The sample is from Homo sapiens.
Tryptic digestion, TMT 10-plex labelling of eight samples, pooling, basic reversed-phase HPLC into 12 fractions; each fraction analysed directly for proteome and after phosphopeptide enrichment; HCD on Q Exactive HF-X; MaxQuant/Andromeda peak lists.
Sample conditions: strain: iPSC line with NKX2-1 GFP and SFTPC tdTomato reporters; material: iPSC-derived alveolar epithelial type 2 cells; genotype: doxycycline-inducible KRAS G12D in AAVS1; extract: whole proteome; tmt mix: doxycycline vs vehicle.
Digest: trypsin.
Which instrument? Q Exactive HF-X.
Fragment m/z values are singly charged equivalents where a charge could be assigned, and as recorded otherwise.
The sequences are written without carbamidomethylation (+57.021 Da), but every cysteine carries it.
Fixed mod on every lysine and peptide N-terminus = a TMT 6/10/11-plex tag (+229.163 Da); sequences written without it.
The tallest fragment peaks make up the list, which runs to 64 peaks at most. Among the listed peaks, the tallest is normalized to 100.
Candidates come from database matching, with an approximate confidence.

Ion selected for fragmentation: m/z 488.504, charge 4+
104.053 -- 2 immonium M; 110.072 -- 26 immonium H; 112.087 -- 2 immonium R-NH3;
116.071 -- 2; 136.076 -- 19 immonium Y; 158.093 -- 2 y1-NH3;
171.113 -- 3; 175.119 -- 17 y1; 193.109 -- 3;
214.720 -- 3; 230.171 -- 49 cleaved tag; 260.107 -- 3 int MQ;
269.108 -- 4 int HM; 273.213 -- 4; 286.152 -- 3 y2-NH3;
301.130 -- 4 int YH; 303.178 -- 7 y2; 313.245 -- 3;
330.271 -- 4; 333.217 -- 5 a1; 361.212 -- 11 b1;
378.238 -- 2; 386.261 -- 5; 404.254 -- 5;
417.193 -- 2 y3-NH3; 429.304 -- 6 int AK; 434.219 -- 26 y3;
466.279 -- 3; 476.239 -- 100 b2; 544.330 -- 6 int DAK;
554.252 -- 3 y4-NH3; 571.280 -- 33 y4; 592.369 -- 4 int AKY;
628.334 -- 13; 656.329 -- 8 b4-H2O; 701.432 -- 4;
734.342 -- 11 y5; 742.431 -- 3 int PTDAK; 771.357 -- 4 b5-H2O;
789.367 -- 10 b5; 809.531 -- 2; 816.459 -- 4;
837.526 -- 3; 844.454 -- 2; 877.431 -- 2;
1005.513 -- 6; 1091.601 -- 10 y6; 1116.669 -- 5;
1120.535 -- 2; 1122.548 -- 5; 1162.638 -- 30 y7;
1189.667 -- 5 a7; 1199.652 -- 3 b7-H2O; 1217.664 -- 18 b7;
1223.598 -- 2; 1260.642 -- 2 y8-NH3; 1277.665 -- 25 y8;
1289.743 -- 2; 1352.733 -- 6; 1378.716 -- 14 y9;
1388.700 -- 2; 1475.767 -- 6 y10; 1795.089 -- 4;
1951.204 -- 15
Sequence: MDPTDAKYHMQR
Assignment confidence: 0.99
Modified residues: only the fixed ones; Chemical formula: C78[13C]8H137N21[15N]2O24S2; Theoretical neutral mass: 1949.9857 Da; Bonds covered: 11 of 11; Protein: Hsp90 co-chaperone Cdc37 (CDC37, Q16543); Taxon: Homo sapiens; Observed mass: 1949.987 Da